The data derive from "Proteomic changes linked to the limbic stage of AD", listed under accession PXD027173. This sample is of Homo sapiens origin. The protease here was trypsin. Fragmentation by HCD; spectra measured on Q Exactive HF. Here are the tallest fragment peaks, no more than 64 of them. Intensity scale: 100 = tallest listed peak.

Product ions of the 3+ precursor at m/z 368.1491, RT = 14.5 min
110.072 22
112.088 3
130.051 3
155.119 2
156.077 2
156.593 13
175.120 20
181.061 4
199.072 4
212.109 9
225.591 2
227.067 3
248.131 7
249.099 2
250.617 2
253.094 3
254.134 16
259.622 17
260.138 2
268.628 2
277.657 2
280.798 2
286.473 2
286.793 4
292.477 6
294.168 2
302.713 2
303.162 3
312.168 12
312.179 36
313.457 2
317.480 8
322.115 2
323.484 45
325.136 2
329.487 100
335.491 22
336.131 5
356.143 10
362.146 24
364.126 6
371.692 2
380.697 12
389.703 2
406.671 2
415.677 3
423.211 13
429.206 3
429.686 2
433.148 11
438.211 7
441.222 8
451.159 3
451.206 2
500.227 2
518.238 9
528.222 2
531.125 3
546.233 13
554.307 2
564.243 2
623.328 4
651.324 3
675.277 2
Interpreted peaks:
y1: 175.120
y2: 312.179
y2²⁺: 156.593
y3: 441.222
y4: 554.307
y4²⁺: 277.657
y6²⁺: 429.686
y6³⁺: 286.793
y7³⁺: 325.136
y2-H2O: 294.168
y3-H2O: 423.211
y3-H2O²⁺: 212.109
y5-H3PO4: 623.328
y5-H3PO4²⁺: 312.168
y6-H3PO4²⁺: 380.697
y7-H3PO4²⁺: 438.211
b2-H2O: 227.067
b3-H2O: 364.126
b4-H3PO4: 451.159
b4-H2O: 531.125
b5-H3PO4: 564.243
b7-H3PO4²⁺: 415.677
p-H3PO4³⁺: 335.491
p-H2O³⁺: 362.146
internal DH: 253.094
immonium H: 110.072
immonium R-NH3: 112.088
Peptide matches:
#1 EDHS[Phospho]LEHR (almost certain)
Monoisotopic mass: 1101.4241 Da
Taxon: Homo sapiens
Neutral mass: 1101.425 Da
Order not fixed by the main ion series: H3-S4